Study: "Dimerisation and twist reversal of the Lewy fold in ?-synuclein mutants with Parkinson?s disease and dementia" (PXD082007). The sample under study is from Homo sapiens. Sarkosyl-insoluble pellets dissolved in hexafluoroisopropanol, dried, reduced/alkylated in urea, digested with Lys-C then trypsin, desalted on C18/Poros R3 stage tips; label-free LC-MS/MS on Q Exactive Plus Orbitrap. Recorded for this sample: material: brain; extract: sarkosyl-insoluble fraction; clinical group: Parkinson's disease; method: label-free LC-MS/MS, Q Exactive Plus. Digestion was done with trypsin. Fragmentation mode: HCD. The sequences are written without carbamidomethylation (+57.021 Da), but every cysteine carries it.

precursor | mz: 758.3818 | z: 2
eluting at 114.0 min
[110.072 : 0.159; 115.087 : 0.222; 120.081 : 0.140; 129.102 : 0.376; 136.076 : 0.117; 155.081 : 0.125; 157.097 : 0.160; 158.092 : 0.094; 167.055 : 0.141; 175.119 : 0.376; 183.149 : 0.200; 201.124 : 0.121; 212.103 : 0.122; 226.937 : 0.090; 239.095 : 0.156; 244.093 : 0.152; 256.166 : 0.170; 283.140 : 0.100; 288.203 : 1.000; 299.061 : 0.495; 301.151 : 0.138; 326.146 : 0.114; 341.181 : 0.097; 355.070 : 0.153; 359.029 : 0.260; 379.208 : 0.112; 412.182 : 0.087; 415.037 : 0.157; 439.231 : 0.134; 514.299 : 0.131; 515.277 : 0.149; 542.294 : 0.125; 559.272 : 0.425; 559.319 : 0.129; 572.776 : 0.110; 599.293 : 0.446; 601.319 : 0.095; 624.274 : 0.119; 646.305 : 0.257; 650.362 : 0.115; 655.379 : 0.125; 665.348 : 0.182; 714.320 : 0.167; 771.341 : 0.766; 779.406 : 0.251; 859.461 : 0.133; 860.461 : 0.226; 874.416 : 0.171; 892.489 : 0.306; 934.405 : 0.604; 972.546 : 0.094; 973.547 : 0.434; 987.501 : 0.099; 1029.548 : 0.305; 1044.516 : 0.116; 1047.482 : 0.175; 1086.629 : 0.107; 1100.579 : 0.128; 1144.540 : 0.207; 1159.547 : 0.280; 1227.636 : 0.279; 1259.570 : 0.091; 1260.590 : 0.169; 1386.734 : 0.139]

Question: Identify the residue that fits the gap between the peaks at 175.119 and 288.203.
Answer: Gap 113.084: leucine or isoleucine (L/I), residue mass 113.084.

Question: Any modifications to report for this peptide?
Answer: No, nothing to report.

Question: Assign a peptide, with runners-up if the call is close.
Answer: GEGATAHLETGGFIR, probability 0.99

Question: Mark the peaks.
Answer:
- H immonium, 110.07
- F immonium, 120.08
- y1-NH3, 158.09
- y1, 175.12
- b3, 244.09
- y2, 288.20
- GATA internal, 301.15
- y9++, 515.28
- y11++, 601.32
- b7, 624.27
- y6, 650.36
- y13++, 665.35
- y7, 779.41
- y8, 892.49
- y9, 1029.55
- y10, 1100.58

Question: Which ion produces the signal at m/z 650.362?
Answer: m/z 650.362 corresponds to y6, i.e. the last 6 residues (TGGFIR), charge 1+.